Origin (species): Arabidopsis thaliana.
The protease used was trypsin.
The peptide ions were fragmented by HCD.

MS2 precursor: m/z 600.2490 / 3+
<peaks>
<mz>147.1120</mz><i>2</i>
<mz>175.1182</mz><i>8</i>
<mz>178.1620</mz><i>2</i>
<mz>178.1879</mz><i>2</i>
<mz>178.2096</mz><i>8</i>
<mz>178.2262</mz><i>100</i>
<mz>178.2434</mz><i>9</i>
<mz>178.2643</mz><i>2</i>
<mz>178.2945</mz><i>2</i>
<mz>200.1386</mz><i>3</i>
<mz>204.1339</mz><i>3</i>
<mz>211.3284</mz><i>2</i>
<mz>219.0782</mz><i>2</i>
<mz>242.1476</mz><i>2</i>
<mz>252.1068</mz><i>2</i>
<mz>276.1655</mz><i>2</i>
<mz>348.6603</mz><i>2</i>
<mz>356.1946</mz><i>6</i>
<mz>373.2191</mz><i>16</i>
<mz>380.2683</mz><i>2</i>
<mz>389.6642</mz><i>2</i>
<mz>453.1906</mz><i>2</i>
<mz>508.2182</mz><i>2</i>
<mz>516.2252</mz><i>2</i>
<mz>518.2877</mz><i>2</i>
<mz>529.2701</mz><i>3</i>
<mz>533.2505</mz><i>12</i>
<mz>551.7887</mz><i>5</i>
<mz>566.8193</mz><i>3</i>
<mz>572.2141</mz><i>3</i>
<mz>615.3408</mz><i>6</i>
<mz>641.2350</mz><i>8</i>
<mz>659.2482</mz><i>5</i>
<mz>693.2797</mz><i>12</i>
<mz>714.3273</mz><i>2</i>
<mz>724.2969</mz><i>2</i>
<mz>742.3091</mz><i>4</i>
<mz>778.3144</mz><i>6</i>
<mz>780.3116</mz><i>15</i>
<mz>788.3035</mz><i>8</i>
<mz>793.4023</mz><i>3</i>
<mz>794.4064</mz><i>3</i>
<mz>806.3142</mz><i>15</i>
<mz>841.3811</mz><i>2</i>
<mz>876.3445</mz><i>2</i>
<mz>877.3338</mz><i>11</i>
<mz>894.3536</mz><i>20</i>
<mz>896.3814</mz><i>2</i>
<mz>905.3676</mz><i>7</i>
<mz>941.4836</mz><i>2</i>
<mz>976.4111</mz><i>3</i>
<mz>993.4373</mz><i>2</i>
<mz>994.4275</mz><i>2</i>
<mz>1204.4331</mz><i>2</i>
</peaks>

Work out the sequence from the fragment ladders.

The precursor ion at m/z 600.2490 carries charge 3+, so its neutral mass is 1797.725 Da.

y series, read from the C-terminus, starting from water plus a proton (19.018):
y1 175.1182: +156.1004 = R
y2 276.1655: +101.0473 = T
y3 373.2191: +97.0536 = P
y4 533.2505: +160.0314 = C(+57.02)
y5 693.2797: +160.0292 = C(+57.02)
y6 780.3116: +87.0319 = S
y7 894.3536: +114.0420 = N
y8 993.4373: +99.0837 = V
From the final y ion to the full peptide (MH+): 805.30 = a gap that this step does not resolve

b series (read from the N-terminus; start 1.007, a proton):
b2 219.0782: +218.0709 = possibly A + M(+15.99), or M + S
b ion 572.2141: +353.1359 = a gap that this step does not resolve
b ion 659.2482: +87.0341 = S
b ion 806.3142: +147.0660 = F
b ion 905.3676: +99.0534 = V

Result: {218.0709}{353.1359}SFVNSC[+57.0215]C[+57.0215]PTR, incomplete where a mass is shown.

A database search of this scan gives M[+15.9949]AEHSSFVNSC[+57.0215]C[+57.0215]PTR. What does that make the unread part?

M[+15.9949]A accounts for the 218.0709 gap (calc. 218.073).
EHS accounts for the 353.1359 gap (calc. 353.134).
The peptide's calculated mass is 1797.723 Da.

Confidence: confident, 99%
Peaks accounted for: 175.1182 [y1]; 276.1655 [y2]; 373.2191 [y3]; 533.2505 [y4]; 693.2797 [y5]; 780.3116 [y6]; 894.3536 [y7]; 993.4373 [y8]; 219.0782 [b2]; 572.2141 [b5]; 659.2482 [b6]; 806.3142 [b7]; 905.3676 [b8]; 453.1906 [b8²⁺]; 356.1946 [y3-NH3]; 516.2252 [y4-NH3]; 876.3445 [y7-H2O]; 877.3338 [y7-NH3]; 976.4111 [y8-NH3]; 508.2182 [b5-CH4SO]; 641.2350 [b6-H2O]; 742.3091 [b7-CH4SO]; 788.3035 [b7-H2O]; 841.3811 [b8-CH4SO]; 778.3144 [a7]